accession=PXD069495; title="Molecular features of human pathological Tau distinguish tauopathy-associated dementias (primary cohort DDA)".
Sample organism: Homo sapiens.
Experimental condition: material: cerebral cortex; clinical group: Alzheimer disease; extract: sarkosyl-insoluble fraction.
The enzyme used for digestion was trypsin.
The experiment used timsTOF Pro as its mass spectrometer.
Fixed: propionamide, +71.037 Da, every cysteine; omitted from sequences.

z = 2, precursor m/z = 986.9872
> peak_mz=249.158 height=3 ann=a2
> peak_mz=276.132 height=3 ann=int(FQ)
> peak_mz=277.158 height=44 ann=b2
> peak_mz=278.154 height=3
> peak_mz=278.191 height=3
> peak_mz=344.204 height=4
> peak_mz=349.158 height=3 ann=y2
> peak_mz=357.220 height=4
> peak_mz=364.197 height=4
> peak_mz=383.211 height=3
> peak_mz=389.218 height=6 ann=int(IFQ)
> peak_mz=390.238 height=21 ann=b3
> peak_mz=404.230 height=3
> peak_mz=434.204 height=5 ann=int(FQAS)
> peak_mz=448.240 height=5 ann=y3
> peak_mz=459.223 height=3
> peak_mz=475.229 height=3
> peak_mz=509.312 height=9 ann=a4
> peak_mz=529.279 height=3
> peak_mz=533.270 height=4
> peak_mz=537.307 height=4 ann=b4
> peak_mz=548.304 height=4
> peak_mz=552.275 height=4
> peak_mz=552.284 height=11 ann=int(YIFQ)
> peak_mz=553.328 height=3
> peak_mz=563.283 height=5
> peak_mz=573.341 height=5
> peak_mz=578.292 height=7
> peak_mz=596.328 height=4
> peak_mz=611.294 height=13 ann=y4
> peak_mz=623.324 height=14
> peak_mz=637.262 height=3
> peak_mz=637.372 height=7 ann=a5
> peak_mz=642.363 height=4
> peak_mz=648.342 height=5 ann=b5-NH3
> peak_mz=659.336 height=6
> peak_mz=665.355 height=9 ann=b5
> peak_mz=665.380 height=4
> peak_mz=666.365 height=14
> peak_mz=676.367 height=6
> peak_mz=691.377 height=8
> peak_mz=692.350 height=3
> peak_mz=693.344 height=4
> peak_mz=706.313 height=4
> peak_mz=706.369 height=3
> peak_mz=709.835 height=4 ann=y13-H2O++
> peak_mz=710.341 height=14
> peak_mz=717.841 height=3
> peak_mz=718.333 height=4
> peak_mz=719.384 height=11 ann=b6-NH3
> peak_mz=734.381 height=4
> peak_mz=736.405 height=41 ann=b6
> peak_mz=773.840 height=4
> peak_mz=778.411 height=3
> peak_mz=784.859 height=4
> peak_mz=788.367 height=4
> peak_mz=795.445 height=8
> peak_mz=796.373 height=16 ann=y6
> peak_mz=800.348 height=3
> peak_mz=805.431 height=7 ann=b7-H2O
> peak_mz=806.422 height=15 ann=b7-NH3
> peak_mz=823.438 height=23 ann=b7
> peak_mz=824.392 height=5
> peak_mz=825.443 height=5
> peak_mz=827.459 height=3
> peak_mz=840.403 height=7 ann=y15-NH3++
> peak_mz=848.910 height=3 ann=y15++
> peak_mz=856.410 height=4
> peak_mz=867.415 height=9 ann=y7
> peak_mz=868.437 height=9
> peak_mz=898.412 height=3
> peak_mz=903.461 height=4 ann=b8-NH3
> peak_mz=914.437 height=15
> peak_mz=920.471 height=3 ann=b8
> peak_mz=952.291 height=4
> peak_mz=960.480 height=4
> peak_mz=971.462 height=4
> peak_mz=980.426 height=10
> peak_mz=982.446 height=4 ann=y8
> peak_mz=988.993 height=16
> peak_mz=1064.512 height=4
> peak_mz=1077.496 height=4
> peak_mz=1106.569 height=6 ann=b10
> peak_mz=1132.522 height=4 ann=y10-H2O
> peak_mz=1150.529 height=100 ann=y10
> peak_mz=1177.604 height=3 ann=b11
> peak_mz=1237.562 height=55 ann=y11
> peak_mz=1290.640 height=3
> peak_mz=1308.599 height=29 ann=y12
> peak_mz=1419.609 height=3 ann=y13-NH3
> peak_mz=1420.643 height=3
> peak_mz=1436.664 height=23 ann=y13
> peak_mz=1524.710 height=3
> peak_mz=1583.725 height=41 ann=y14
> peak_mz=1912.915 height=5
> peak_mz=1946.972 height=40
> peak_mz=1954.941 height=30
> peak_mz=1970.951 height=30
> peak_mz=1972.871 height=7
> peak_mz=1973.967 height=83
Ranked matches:
* LYIFQASPADAGQYVCR - high, 99%
Mods: only the fixed ones | Matched intensity: 53% | Cleavages seen: 13 of 16 | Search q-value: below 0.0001 | Source protein: Basement membrane-specific heparan sulfate proteoglycan core protein (HSPG2, P98160) | Protein positions: 2296-2312 | Protein's organism: Homo sapiens | Precursor neutral mass: 1971.960 Da | Order not fixed by the main ion series: L1-Y2, G12-Q13, C16-R17